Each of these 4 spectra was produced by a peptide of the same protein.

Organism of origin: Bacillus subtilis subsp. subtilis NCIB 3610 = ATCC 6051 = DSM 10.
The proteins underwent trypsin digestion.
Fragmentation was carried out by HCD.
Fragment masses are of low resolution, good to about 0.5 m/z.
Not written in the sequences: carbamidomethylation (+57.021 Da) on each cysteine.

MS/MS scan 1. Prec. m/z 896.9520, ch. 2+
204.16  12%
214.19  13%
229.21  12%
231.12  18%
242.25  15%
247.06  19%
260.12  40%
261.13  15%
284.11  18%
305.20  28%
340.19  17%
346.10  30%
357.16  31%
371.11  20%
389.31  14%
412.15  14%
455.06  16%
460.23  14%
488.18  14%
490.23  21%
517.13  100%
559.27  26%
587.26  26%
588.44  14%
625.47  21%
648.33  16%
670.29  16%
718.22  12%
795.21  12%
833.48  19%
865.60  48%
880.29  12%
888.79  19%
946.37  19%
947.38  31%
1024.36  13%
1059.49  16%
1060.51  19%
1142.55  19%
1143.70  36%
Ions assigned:
y2 +LK 260.12
y3 +E 389.31
y4 +T 490.23
y6 +NN 718.22
y8 +NN 946.37
y9 +I 1059.49
b2 +KI 242.25
b3 +D 357.16
b4 +M 488.18
b5 +V 587.26
y3-H2O 371.11
b3-NH3 340.19
a2 214.19
a4 460.23
a5 559.27
Peptide: KIDMVM[+15.9949]INNNNTELK (prob. 0.98)

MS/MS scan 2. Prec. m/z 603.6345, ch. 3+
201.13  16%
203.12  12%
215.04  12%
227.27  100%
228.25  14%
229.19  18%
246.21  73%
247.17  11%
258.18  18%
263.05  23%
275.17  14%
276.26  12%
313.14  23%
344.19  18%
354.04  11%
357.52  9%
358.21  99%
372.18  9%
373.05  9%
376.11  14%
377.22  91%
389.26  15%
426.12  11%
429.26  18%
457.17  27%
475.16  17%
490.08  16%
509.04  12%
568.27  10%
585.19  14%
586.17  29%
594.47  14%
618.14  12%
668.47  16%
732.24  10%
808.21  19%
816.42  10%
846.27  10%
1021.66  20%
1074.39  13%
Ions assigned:
y2 +KK 275.17
y6 732.24
y9 +NNN 1074.39
y10^2+ +I 594.47
b3 +IDM[+15.9949] 376.11
b4 +V 475.16
y2-NH3 258.18
b4-H2O 457.17
a2 201.13
Peptide: IDM[+15.9949]VM[+15.9949]INNNNTELKK (prob. 0.99)

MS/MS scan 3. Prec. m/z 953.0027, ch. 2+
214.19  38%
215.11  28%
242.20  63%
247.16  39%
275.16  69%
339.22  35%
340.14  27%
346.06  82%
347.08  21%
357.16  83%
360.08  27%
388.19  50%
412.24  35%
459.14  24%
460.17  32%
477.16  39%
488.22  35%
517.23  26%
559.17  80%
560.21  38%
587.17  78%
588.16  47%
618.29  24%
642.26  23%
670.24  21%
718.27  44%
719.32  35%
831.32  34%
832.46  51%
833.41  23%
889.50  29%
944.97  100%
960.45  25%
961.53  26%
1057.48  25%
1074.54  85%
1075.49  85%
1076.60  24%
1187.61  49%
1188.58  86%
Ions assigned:
y2 +KK 275.16
y3 +L 388.19
y4 +E 517.23
y5 +T 618.29
y8 +NNN 960.45
y9 +N 1074.54
y10 +I 1187.61
y14^2+ 832.46
b2 +KI 242.20
b3 +D 357.16
b4 +M 488.22
b6 +VM 718.27
b7 +I 831.32
y9-NH3 1057.48
b3-H2O 339.22
a2 214.19
a4 460.17
b5 or b10^2+ 587.17
parent-NH3^2+ 944.97
Peptide: KIDMVMINNNNTELKK (prob. 0.99)

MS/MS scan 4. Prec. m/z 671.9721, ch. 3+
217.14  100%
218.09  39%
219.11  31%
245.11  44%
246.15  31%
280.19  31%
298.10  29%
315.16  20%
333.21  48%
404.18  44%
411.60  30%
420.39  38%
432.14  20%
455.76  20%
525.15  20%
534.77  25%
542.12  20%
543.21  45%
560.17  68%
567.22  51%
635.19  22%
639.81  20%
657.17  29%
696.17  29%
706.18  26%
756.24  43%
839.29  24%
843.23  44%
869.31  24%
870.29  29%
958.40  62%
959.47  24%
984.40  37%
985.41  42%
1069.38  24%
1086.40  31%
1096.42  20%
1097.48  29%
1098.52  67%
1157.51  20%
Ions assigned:
y2 +WK 333.21
y3 +A 404.18
y4 +Y 567.22
y5 +E 696.17
y6 +F 843.23
y7 +D 958.40
y8 +Q 1086.40
y9 +A 1157.51
b5 560.17
b6 +P 657.17
b7 +V 756.24
y2-H2O 315.16
y8-NH3 1069.38
y8-H2O^2+ 534.77
b5-H2O 542.12
b8-H2O 839.29
b8-H2O^2+ 420.39
b9-H2O^2+ 455.76
y7 isotope 959.47
Peptide: WSNGDPVTAQDFEYAWK (prob. 0.99)

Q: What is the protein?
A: Oligopeptide-binding protein OppA (oppA, P24141).

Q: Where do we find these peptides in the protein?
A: WSNGDPVTAQDFEYAWK (110-126), KIDMVMINNNNTELK (247-261), KIDMVMINNNNTELKK (247-262), IDMVMINNNNTELKK (248-262).

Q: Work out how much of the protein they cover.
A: 33 of 545 residues covered (6%).